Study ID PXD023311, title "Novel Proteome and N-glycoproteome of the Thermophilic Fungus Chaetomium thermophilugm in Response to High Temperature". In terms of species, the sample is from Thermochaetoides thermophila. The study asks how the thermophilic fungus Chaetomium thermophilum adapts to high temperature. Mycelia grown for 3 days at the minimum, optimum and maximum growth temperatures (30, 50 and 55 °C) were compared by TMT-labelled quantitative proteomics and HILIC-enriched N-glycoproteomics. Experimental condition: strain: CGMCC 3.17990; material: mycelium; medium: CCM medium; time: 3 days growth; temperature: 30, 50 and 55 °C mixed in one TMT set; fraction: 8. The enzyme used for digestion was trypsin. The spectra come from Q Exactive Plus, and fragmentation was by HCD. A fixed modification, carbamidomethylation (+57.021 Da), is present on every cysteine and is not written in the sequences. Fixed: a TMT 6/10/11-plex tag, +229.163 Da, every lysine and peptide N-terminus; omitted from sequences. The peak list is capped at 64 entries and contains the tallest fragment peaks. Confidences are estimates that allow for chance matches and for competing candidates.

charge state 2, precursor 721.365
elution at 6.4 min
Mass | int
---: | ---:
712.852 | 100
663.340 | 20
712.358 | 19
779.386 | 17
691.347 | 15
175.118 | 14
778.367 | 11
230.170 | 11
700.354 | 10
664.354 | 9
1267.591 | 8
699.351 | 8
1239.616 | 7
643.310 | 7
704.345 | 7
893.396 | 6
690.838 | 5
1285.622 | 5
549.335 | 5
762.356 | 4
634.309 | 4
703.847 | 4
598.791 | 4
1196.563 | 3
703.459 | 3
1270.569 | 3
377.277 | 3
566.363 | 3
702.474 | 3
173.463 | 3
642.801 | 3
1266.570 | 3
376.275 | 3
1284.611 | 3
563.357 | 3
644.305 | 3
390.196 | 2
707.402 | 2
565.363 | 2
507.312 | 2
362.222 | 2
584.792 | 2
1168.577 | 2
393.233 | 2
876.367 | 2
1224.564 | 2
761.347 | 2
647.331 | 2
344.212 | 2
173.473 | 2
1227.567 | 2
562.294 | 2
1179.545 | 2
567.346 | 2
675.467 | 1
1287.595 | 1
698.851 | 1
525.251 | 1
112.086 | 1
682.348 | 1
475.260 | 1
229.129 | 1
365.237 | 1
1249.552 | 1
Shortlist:
1) YRDDTSTQAR | secure
Mods: only the fixed ones
Chemical formula: C56[13C]4H97N18[15N]O22
Calculated mass: 1440.7160 Da
Backbone bonds with an ion: 8 of 9
Protein: threonine--tRNA ligase (CTHT_0048800, G0SB41)
Residues: 737-746
Precursor neutral mass: 1440.715 Da
Residues whose order the peaks leave open: T7-Q8
Interpreted peaks:
| m/z | ion |
|---|---|
| 712.852 | precursor-NH3++ |
| 663.340 | y6 |
| 712.358 | precursor-H2O++ |
| 779.386 | b4 |
| 175.118 | y1 |
| 778.367 | y7 |
| 230.170 | intact tag |
| 664.354 | b3 |
| 893.396 | y8 |
| 549.335 | b2 |
| 762.356 | b4-NH3 |
| 634.309 | b9++ |
| 598.791 | b8++ |
| 1196.563 | b8 |
| 1168.577 | a8 |
| 393.233 | b1 |
| 876.367 | y8-NH3 |
| 761.347 | y7-NH3 |
| 647.331 | b3-NH3 |
| 562.294 | y5 |
| 1179.545 | b8-NH3 |
| 525.251 | y9++ |
| 112.086 | immonium R-NH3 |
| 475.260 | y4 |
| 229.129 | y2-NH3 |
| 365.237 | a1 |